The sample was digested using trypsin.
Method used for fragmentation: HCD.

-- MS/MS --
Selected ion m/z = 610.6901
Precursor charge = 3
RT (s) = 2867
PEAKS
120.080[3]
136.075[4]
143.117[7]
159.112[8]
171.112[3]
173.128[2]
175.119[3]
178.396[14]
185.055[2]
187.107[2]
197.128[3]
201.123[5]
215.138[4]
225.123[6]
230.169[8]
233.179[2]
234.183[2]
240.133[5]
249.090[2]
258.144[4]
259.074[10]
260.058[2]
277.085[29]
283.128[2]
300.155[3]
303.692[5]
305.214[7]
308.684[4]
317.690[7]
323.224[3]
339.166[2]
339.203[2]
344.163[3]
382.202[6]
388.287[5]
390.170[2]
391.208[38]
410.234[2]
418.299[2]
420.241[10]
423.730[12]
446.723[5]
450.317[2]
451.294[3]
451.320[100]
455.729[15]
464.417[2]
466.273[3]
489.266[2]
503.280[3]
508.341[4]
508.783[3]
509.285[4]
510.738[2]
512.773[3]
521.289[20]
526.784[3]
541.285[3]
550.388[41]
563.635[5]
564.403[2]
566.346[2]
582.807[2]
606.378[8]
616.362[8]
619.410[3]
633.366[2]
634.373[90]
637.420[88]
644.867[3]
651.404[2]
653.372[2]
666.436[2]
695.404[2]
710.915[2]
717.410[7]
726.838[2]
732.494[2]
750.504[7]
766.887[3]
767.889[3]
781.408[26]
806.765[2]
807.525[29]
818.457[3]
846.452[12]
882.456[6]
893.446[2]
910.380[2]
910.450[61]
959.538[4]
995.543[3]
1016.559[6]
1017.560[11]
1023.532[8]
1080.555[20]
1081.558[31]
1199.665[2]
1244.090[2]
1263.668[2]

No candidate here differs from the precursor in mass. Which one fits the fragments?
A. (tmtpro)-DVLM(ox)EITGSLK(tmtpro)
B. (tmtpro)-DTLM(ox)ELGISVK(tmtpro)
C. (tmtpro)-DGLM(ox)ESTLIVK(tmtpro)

B fits best. Count of matched b and y ions: 3 for A, 12 for B and 3 for C.

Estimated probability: 99%
Peaks accounted for:
451.320  y1
550.388  y2
637.420  y3
750.504  y4
807.525  y5
420.241  b1
521.289  b2
634.373  b3
781.408  b4
910.450  b5
1023.532  b6
1080.555  b7
619.410  y3-H2O
732.494  y4-H2O
503.280  b2-H2O
616.362  b3-H2O
717.410  b4-CH4SO
846.452  b5-CH4SO
959.538  b6-CH4SO
1016.559  b7-CH4SO
606.378  a3
882.456  a5
995.543  a6
143.117  internal LG-CO
159.112  internal SV-CO
171.112  internal LG
173.128  internal IS-CO
187.107  internal SV
197.128  internal TL-H2O
201.123  internal IS
215.138  internal TL
240.133  internal GIS-H2O
249.090  internal M(ox)E-CO
258.144  internal GIS
259.074  internal M(ox)E-H2O
277.085  internal M(ox)E
300.155  internal ELG
390.170  internal LM(ox)E
305.214  cleaved tag